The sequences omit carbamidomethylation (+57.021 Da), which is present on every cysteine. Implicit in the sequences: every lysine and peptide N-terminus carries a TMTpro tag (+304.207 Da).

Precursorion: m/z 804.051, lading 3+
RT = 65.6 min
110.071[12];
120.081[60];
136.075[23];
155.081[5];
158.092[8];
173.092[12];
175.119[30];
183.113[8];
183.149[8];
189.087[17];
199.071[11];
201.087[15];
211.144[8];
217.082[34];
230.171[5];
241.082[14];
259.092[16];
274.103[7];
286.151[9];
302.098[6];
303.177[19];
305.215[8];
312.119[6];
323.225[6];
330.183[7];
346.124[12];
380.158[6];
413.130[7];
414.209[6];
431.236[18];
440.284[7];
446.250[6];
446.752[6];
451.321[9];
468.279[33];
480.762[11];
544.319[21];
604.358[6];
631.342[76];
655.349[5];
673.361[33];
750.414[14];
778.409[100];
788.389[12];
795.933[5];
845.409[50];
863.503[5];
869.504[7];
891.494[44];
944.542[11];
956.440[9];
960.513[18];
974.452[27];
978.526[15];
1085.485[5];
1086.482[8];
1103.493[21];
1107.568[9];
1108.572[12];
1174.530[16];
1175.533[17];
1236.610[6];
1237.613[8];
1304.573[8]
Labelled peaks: y1+ at 175.119; y2+ at 303.177; y3+ at 431.236; y4+ at 544.319; y5+ at 673.361; y6+ at 788.389; y7+ at 845.409; y8+ at 974.452; y9+ at 1103.493; y10+ at 1174.530; b1+ at 468.279; b2+ at 631.342; b3+ at 778.409; b4+ at 891.494; b5+ at 978.526; b6+ at 1107.568; b7+ at 1236.610; y1-NH3+ at 158.092; y2-NH3+ at 286.151; y3-NH3+ at 414.209; y5-H2O+ at 655.349; y8-H2O+ at 956.440; y9-H2O+ at 1085.485; b5-H2O+ at 960.513; a1+ at 440.284; a3+ at 750.414; a4+ at 863.503; int(EA-CO) at 173.092; int(SE-CO) at 189.087; int(SE-H2O) at 199.071; int(EA) at 201.087; int(SE) at 217.082; int(EE-H2O) at 241.082; int(EE) at 259.092; int(EGD) at 302.098; int(SEE) at 346.124; immonium F at 120.081; immonium Y at 136.075; intact tag at 305.215; b6+ isotope at 1108.572; y10+ isotope at 1175.533; b7+ isotope at 1237.613
Interpretation: YYFLSEEAEEGDELQQR (0.99)
Mods: only the fixed ones
Formula: C100[13C]7H157N23[15N]2O38
Neutral mass: 2409.131 Da
Order not shown by the fragments: none

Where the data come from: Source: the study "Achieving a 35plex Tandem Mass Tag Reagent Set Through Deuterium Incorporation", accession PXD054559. Species of origin: Homo sapiens. The protease used was trypsin. Tandem mass spectra were obtained by HCD.